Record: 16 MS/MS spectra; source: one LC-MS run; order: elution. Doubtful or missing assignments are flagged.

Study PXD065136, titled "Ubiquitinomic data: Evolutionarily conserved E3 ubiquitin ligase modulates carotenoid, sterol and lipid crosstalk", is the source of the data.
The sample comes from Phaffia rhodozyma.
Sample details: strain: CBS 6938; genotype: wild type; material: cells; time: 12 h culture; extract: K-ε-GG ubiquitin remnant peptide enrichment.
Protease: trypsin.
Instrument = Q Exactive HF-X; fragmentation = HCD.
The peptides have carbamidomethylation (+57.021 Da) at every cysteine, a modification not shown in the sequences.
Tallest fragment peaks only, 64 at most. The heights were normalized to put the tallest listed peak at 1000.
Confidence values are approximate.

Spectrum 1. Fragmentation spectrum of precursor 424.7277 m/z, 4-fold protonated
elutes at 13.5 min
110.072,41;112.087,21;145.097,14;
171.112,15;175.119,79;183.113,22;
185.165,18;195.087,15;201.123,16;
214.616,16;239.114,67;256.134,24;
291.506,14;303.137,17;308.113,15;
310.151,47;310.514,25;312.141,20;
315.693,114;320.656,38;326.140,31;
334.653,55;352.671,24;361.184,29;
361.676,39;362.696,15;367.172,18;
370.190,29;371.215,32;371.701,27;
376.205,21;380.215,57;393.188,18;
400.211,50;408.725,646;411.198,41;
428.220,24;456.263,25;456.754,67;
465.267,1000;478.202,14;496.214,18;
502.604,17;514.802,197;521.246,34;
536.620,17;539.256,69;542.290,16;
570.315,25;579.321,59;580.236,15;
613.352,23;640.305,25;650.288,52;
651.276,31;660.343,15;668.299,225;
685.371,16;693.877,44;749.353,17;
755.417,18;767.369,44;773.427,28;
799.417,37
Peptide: ATHTQEVLGEK(+114.04)GRR
Match confidence: 99%
Modifications: a diglycine remnant of ubiquitin on K11; Formula: C69H118N26O24; Species: Phaffia rhodozyma
Labelled peaks:
* 110.072 = imm(H)
* 112.087 = imm(R-NH3)
* 145.097 = a2+
* 171.112 = internal LG
* 175.119 = y1+
* 239.114 = internal TH
* 310.151 = b3+
* 310.514 = y7+++
* 315.693 = y4++
* 326.140 = b6-NH3++
* 334.653 = b6++
* 367.172 = internal HTQ
* 371.215 = y3-NH3+
* 371.701 = y5-NH3++
* 380.215 = y5++
* 393.188 = b4-H2O+
* 400.211 = y6-NH3++
* 408.725 = y6++
* 411.198 = b4+
* 456.263 = y7-H2O++
* 456.754 = y7-NH3++
* 465.267 = y7++
* 496.214 = internal HTQE
* 514.802 = y8++
* 521.246 = b5-H2O+
* 539.256 = b5+
* 542.290 = y13+++
* 570.315 = y9-H2O++
* 579.321 = y9++
* 613.352 = y4-NH3+
* 640.305 = a6+
* 650.288 = b6-H2O+
* 651.276 = b6-NH3+
* 668.299 = b6+
* 693.877 = y11++
* 749.353 = b7-H2O+
* 767.369 = b7+
* 799.417 = y6-NH3+

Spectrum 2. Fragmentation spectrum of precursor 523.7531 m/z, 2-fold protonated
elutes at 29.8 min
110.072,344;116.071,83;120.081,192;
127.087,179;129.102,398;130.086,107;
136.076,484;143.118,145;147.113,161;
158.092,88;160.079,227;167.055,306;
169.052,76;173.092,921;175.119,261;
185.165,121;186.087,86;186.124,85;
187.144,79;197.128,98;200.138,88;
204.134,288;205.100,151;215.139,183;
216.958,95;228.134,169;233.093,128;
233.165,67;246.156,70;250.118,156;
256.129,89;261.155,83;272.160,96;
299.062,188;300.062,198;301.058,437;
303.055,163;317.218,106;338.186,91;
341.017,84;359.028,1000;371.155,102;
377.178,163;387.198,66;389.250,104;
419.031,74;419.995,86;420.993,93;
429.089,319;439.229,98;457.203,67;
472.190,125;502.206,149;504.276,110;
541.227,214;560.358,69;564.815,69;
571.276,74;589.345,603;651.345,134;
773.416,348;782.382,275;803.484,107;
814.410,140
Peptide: MTYFDK(+114.04)K
Match confidence: 90%
Modifications: a diglycine remnant of ubiquitin on K6; Formula: C47H71N11O14S; Species: Phaffia rhodozyma
Labelled peaks:
* 120.081 = imm(F)
* 129.102 = y1-H2O+
* 130.086 = y1-NH3+
* 136.076 = imm(Y)
* 147.113 = y1+
* 205.100 = a2+
* 233.093 = b2+
* 389.250 = y2+
* 504.276 = y3+
* 651.345 = y4+
* 814.410 = y5+

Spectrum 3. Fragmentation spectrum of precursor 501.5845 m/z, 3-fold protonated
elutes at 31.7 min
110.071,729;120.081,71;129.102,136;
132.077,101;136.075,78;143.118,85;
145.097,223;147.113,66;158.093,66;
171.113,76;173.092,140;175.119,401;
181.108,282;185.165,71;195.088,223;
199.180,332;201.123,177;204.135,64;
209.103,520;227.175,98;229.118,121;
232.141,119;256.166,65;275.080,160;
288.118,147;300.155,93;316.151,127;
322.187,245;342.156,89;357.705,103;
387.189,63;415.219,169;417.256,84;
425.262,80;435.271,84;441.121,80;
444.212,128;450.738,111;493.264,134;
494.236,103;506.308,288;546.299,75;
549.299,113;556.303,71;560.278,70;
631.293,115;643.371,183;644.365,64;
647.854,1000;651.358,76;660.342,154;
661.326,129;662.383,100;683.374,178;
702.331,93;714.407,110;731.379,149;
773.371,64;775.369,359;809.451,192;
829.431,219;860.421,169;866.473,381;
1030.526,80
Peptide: NCVVGIEANEK(+114.04)R
Match confidence: 90%
Modifications: a diglycine remnant of ubiquitin on K11; Formula: C60H103N21O22S; Species: Phaffia rhodozyma
Labelled peaks:
* 158.093 = y1-NH3+
* 175.119 = y1+
* 275.080 = b2+
* 417.256 = y2+
* 546.299 = y3+
* 660.342 = y4+
* 731.379 = y5+
* 860.421 = y6+
* 1030.526 = y8+
Probably co-isolated: HGFISSVTR/2 at m/z 502.27, with b2+ 195.088, b3+ 342.156, y5+ 549.299, y6+ 662.383, y7+ 809.451, y8+ 866.473

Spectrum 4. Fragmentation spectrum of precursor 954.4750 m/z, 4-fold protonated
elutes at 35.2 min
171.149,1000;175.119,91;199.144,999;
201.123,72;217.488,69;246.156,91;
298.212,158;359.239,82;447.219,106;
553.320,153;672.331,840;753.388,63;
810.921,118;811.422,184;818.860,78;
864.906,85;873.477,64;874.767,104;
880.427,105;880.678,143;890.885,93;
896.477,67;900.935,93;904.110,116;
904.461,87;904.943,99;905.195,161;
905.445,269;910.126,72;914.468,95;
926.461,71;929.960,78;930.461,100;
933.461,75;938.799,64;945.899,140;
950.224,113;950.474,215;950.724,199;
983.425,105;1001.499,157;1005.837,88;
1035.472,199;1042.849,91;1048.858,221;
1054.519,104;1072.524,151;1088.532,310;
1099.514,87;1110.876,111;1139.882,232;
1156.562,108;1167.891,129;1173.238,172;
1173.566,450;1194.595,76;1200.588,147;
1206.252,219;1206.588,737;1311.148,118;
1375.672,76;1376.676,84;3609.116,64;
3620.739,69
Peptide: VVVTSDAEHKQPNVIKPEDHSESSLSSK(+114.04)PQGNEK
Match confidence: 90%
Modifications: a diglycine remnant of ubiquitin on K28; Formula: C160H260N48O60; Species: Phaffia rhodozyma
Labelled peaks:
* 171.149 = a2+
* 199.144 = b2+
* 201.123 = internal VT
* 298.212 = b3+
* 447.219 = y4+
* 672.331 = y6+
* 864.906 = y15++
* 873.477 = b16++
* 904.943 = y32++++
* 905.195 = y32++++ isotope
* 905.445 = y32++++ 2nd isotope
* 914.468 = y7+
* 938.799 = b26+++
* 950.224 = precursor-NH3++++
* 950.474 = precursor-NH3++++ isotope
* 950.724 = precursor-NH3++++ 2nd isotope
* 1001.499 = y8+
* 1035.472 = y18++
* 1088.532 = y9+
* 1099.514 = y19++
* 1173.238 = y31+++
* 1173.566 = y31+++ isotope
* 1206.252 = y32+++
* 1206.588 = y32+++ isotope
* 1311.148 = y23++
* 1375.672 = y12+
* 1376.676 = y12+ isotope

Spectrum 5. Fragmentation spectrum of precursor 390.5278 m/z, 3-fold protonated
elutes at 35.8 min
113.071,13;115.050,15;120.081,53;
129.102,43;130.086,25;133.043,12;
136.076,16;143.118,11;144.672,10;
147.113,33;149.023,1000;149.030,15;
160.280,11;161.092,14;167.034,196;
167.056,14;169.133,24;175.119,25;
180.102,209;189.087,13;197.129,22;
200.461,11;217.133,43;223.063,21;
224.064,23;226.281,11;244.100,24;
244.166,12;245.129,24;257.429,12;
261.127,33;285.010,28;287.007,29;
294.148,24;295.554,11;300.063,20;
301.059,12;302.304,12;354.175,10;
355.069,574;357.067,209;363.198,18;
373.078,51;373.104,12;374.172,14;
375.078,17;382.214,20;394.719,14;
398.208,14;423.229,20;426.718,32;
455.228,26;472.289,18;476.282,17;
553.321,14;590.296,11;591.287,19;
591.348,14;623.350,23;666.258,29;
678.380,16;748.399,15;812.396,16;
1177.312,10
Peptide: LM(+15.99)PFEK(+114.04)M(+15.99)K
Match confidence: 90%
Modifications: oxidation on M2, a diglycine remnant of ubiquitin on K6 and oxidation on M7; Formula: C51H84N12O15S2; Species: Phaffia rhodozyma
Labelled peaks:
* 120.081 = imm(F)
* 129.102 = y1-H2O+
* 130.086 = y1-NH3+
* 147.113 = y1+
* 197.129 = b2-CH4SO+
* 261.127 = b2+
* 294.148 = y2+
* 423.229 = y6-CH4SO++
* 455.228 = y6++
* 472.289 = y3-CH4SO+
* 748.399 = y5-CH4SO+
* 812.396 = y5+

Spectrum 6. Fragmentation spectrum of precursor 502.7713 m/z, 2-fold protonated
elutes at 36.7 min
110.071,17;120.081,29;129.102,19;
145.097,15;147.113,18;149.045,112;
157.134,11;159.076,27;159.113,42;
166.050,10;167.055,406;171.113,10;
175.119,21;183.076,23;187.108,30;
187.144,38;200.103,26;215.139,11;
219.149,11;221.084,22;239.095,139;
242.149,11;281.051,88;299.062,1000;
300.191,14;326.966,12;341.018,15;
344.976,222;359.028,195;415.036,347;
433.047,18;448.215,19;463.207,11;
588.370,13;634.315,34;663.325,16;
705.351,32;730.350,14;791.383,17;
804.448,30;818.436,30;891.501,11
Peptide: SVLASVGSER
Match confidence: 70%
Labelled peaks:
* 159.113 = a2+
* 175.119 = y1+
* 187.108 = b2+
* 300.191 = b3+
* 448.215 = y4+
* 634.315 = y6+
* 705.351 = y7+
* 818.436 = y8+

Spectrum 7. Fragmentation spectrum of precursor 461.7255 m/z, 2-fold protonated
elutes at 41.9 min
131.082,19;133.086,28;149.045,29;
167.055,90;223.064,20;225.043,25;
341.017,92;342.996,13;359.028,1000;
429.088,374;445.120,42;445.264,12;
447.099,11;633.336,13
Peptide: SAMSVWNK
Match confidence: 60%
Labelled peaks:
* 131.082 = a2+
* 633.336 = y5+

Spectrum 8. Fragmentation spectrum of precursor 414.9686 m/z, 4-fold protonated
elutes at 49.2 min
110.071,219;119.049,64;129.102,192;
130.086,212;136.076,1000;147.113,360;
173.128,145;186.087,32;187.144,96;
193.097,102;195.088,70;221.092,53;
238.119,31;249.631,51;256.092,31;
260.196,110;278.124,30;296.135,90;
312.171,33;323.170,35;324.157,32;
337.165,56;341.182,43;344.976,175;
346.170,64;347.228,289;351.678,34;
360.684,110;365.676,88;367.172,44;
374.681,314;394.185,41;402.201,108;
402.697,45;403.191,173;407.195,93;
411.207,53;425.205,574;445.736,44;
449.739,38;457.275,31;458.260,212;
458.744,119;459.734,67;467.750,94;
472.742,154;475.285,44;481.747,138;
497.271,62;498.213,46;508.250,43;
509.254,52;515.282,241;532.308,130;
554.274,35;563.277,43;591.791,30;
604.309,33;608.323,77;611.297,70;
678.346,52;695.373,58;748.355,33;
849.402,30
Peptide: TGHAMLHTLYGQSLK
Match confidence: 99%
Modifications: none; Formula: C73H117N21O21S; Species: Phaffia rhodozyma
Labelled peaks:
* 110.071 = imm(H)
* 129.102 = y1-H2O+
* 130.086 = y1-NH3+
* 136.076 = imm(Y)
* 147.113 = y1+
* 186.087 = internal GQ
* 193.097 = internal YG-CO
* 195.088 = internal GH
* 221.092 = internal YG
* 260.196 = y2+
* 278.124 = b3-H2O+
* 296.135 = b3+
* 347.228 = y3+
* 365.676 = b7-H2O++
* 367.172 = b4+
* 374.681 = b7++
* 425.205 = b8++
* 457.275 = y4-H2O+
* 458.260 = y4-NH3+
* 472.742 = b9-H2O++
* 475.285 = y4+
* 481.747 = b9++
* 498.213 = b5+
* 515.282 = y5-NH3+
* 532.308 = y5+
* 554.274 = b10-H2O++
* 563.277 = b10++
* 591.791 = b11++
* 611.297 = b6+
* 678.346 = y6-NH3+
* 695.373 = y6+
* 748.355 = b7+
* 849.402 = b8+

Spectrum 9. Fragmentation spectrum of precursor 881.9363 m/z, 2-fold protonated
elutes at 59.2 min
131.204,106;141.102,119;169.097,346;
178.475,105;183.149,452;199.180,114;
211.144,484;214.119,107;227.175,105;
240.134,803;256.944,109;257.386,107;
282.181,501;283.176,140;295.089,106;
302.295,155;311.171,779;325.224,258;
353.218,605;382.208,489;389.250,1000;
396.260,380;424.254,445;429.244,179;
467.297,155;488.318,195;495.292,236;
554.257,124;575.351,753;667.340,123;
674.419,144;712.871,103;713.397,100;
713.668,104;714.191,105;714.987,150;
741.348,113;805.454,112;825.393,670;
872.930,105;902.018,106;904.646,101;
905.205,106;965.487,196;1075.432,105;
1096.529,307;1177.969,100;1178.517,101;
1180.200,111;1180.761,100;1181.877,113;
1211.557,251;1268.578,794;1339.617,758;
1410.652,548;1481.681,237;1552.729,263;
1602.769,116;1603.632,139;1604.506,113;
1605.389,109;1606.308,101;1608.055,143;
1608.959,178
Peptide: LPAAAAGDMCMVSVK(+114.04)K
Match confidence: 95%
Modifications: a diglycine remnant of ubiquitin on K15; Formula: C73H127N21O23S3; Species: Phaffia rhodozyma
Labelled peaks:
* 141.102 = internal PA-CO
* 169.097 = internal PA
* 183.149 = a2+
* 211.144 = b2+
* 214.119 = internal AAA
* 240.134 = internal PAA
* 282.181 = b3+
* 311.171 = internal PAAA
* 325.224 = a4+
* 353.218 = b4+
* 382.208 = internal PAAAA
* 389.250 = y2+
* 396.260 = a5+
* 424.254 = b5+
* 429.244 = internal SVK(+114.04)
* 467.297 = a6+
* 488.318 = y3+
* 495.292 = b6+
* 575.351 = y4+
* 667.340 = b8+
* 674.419 = y5+
* 741.348 = y13++
* 805.454 = y6+
* 825.393 = y15++
* 872.930 = precursor-H2O++
* 965.487 = y7+
* 1096.529 = y8+
* 1211.557 = y9+
* 1268.578 = y10+
* 1339.617 = y11+
* 1410.652 = y12+
* 1481.681 = y13+
* 1552.729 = y14+

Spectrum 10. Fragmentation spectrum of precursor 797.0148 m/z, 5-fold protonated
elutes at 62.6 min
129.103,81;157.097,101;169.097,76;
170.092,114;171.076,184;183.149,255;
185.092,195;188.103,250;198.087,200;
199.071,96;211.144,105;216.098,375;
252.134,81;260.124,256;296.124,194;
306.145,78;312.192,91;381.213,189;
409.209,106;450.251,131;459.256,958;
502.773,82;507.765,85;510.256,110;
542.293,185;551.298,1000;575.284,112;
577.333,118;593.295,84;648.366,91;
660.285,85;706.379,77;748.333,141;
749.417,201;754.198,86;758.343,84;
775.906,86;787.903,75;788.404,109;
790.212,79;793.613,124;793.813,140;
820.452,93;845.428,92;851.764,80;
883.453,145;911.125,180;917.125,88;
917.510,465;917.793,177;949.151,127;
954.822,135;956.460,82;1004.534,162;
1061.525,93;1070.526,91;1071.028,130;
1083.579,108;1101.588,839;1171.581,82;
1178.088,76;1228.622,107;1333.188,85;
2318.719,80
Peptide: QSPITTLVESDNKEK(+114.04)NADKPSTPATLPSPATASTNKK
Match confidence: 30%
Not ruled out: QSPITTLVESDNK(+114.04)EKNADKPSTPATLPSPATASTNKK, 30%; QSPITTLVESDNKEKNADK(+114.04)PSTPATLPSPATASTNKK, 30%
Species: Phaffia rhodozyma
Labelled peaks (top candidate):
* 129.103 = y1-H2O+
* 157.097 = internal SP-CO
* 169.097 = internal PA
* 183.149 = internal PI-CO
* 185.092 = internal SP
* 188.103 = a2+
* 198.087 = b2-H2O+
* 199.071 = b2-NH3+
* 211.144 = internal PI
* 216.098 = b2+
* 260.124 = internal TAS
* 296.124 = b3-NH3+
* 312.192 = internal PIT
* 409.209 = b4-NH3+
* 450.251 = y9-H2O++
* 459.256 = y9++
* 502.773 = y10++
* 510.256 = b5-NH3+
* 542.293 = y11-H2O++
* 551.298 = y11++
* 577.333 = y5+
* 648.366 = y6+
* 749.417 = y7+
* 793.613 = precursor-NH3^5
* 793.813 = precursor-NH3^5 isotope
* 820.452 = y8+
* 917.510 = y9+
* 1004.534 = y10+
* 1083.579 = y11-H2O+
* 1101.588 = y11+
* 1171.581 = b11+

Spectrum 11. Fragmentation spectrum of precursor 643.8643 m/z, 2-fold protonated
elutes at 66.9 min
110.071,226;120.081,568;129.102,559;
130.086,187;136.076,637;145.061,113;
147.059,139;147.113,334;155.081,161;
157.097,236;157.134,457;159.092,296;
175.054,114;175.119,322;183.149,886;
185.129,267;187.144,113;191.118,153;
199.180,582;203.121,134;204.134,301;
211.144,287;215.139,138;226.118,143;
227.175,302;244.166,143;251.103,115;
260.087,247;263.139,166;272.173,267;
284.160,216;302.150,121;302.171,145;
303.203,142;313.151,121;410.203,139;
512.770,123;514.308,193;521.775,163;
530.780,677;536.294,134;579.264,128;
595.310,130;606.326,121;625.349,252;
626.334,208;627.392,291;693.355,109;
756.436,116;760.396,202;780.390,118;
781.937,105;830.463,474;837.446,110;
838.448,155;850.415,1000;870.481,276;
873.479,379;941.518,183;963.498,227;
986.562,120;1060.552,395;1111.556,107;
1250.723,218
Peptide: ILPIGTISESEK
Match confidence: 90%
Modifications: none; Formula: C57H99N13O20; Species: Phaffia rhodozyma
Labelled peaks:
* 129.102 = y1-H2O+
* 130.086 = y1-NH3+
* 147.113 = y1+
* 199.180 = a2+
* 227.175 = b2+
* 284.160 = internal TIS-H2O
* 302.171 = internal TIS
* 521.775 = y10-H2O++
* 530.780 = y10++
* 579.264 = y5+
* 850.415 = y8+
* 963.498 = y9+
* 1060.552 = y10+

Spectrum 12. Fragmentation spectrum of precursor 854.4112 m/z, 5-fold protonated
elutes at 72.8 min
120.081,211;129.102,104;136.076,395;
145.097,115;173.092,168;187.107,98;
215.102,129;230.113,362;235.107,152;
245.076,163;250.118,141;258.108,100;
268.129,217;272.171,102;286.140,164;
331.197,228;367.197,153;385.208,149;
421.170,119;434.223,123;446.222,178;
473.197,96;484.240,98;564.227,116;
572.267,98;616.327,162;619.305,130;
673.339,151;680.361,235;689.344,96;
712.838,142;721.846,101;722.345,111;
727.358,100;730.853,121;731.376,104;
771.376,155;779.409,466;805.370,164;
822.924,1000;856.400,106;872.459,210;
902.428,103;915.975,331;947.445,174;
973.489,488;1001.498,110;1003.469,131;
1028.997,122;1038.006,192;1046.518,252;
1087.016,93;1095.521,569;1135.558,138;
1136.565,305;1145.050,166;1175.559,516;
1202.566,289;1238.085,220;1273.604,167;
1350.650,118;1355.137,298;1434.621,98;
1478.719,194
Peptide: ATFEDKPSAVEPSTVYAADVDEDSVSPTPLKDTEKGTEK(+114.04)
Match confidence: 55%
Not ruled out: ATFEDKPSAVEPSTVYAADVDEDSVSPTPLKDTEK(+114.04)GTEK, 35%; ATFEDKPSAVEPSTVYAADVDEDSVSPTPLK(+114.04)DTEKGTEK, 10%
Species: Phaffia rhodozyma
Labelled peaks (top candidate):
* 120.081 = imm(F)
* 136.076 = imm(Y)
* 145.097 = a2+
* 173.092 = b2+
* 187.107 = internal SV
* 215.102 = internal DV
* 235.107 = internal YA
* 245.076 = internal ED
* 258.108 = internal AAD
* 268.129 = internal PST-H2O
* 286.140 = internal PST
* 385.208 = internal PSTV
* 421.170 = internal YAAD
* 484.240 = internal PSAVE
* 564.227 = b5+
* 619.305 = internal PSTVYA
* 680.361 = y11++
* 721.846 = b14-H2O++
* 722.345 = b14-H2O++ isotope
* 730.853 = b14++
* 779.409 = y13++
* 822.924 = y14++
* 872.459 = y15++
* 915.975 = y16++
* 947.445 = b9+
* 973.489 = y17++
* 1003.469 = y8-H2O+
* 1028.997 = y18-H2O++
* 1038.006 = y18++
* 1046.518 = b10+
* 1087.016 = y19-NH3++
* 1095.521 = y19++
* 1145.050 = y20++
* 1175.559 = b11+
* 1202.566 = y21++
* 1238.085 = y22++
* 1273.604 = y23++
* 1355.137 = y24++

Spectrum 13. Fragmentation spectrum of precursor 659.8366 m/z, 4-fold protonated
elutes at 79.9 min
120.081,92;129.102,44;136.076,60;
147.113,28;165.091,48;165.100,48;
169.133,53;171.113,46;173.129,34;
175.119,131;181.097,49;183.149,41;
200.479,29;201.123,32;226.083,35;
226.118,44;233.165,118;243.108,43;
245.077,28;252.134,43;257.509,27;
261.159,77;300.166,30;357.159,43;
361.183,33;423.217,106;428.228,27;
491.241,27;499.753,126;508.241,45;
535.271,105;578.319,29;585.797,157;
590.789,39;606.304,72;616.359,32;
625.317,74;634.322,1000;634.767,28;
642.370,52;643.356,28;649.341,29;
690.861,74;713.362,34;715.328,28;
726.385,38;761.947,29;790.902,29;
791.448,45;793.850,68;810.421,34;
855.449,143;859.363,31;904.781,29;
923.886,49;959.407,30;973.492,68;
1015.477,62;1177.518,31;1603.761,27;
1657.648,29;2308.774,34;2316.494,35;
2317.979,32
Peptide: LGINFHQYPINQPVCPVM(+15.99)SHIR
Match confidence: 90%
Modifications: oxidation on M18; Formula: C118H182N34O31S2; Species: Phaffia rhodozyma
Labelled peaks:
* 120.081 = imm(F)
* 136.076 = imm(Y)
* 171.113 = b2+
* 175.119 = y1+
* 357.159 = internal PVC
* 428.228 = y7++
* 508.241 = y8++
* 606.304 = y10++
* 649.341 = b11++
* 713.362 = b12++
* 791.448 = y7-CH4SO+
* 810.421 = b7+
* 855.449 = y7+
* 973.492 = b8+
* 1015.477 = y8+

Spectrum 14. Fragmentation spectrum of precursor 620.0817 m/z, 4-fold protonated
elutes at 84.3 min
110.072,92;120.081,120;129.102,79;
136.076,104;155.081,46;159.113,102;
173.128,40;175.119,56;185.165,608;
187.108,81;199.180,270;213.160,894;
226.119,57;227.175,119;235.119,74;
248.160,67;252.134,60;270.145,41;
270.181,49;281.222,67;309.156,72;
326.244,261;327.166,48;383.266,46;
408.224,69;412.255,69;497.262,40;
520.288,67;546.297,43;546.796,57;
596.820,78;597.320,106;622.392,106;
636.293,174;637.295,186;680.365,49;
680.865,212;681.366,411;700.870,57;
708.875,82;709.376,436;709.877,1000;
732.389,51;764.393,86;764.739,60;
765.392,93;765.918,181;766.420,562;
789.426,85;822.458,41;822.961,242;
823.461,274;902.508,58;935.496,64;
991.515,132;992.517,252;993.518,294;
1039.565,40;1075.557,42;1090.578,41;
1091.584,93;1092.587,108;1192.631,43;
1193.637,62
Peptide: VSPHVM(+15.99)TPELFALHLGTHFVTK
Match confidence: 90%
Modifications: oxidation on M6; Formula: C115H177N29O30S
Labelled peaks:
* 110.072 = imm(H)
* 120.081 = imm(F)
* 129.102 = y1-H2O+
* 159.113 = a2+
* 187.108 = b2+
* 248.160 = y2+
* 520.288 = b5+
* 789.426 = y7+
* 902.508 = y8+
* 992.517 = b18++
* 1039.565 = y9+

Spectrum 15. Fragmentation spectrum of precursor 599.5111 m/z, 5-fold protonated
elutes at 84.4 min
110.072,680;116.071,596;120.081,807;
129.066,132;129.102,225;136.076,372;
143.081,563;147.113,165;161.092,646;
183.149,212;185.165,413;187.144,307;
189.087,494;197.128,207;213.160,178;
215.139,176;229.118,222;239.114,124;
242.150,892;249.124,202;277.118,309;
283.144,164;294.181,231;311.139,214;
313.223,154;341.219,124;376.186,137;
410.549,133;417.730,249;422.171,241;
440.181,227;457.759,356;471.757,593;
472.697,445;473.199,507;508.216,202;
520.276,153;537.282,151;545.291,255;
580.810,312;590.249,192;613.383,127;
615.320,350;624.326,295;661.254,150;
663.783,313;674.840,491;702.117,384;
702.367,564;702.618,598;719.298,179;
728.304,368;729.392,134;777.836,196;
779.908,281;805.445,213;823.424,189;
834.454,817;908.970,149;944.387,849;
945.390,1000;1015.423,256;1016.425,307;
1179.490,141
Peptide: STPGHRPLFHFASPLFETHPAMIQFK
Match confidence: 90%
Modifications: none; Formula: C141H205N37O34S; Species: Phaffia rhodozyma
Labelled peaks:
* 110.072 = imm(H)
* 120.081 = imm(F)
* 129.102 = y1-H2O+
* 147.113 = y1+
* 161.092 = a2+
* 189.087 = b2+
* 294.181 = y2+
* 417.730 = y7++
* 520.276 = y13+++
* 545.291 = internal PGHRP
* 779.908 = y13++
* 834.454 = y7+
Probably co-isolated: GALVEFYAPWCGHCK/3 at m/z 598.94, with b2+ 129.066, b3+ 242.150, b4+ 341.219, y5+ 661.254, y7+ 944.387, y8+ 1015.423

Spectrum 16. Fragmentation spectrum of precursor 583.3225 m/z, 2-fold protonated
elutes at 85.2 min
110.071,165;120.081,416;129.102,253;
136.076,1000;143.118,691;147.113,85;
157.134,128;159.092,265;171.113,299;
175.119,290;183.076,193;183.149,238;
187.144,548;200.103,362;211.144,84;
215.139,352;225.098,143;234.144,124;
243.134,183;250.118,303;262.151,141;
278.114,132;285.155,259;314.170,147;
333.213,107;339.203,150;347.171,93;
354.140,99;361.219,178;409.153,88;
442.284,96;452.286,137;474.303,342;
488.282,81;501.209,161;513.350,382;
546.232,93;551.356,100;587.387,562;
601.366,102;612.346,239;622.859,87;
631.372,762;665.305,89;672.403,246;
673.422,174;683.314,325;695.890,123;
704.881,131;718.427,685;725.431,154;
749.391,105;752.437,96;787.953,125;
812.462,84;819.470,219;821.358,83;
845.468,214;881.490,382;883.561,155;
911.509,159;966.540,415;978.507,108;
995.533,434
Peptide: GINYMLLVSR
Match confidence: 99%
Modifications: none; Formula: C52H88N14O14S; Species: Phaffia rhodozyma
Labelled peaks:
* 136.076 = imm(Y)
* 143.118 = a2+
* 171.113 = b2+
* 175.119 = y1+
* 262.151 = y2+
* 285.155 = b3+
* 361.219 = y3+
* 409.153 = internal NYM
* 474.303 = y4+
* 587.387 = y5+
* 718.427 = y6+
* 881.490 = y7+
* 978.507 = y8-NH3+
* 995.533 = y8+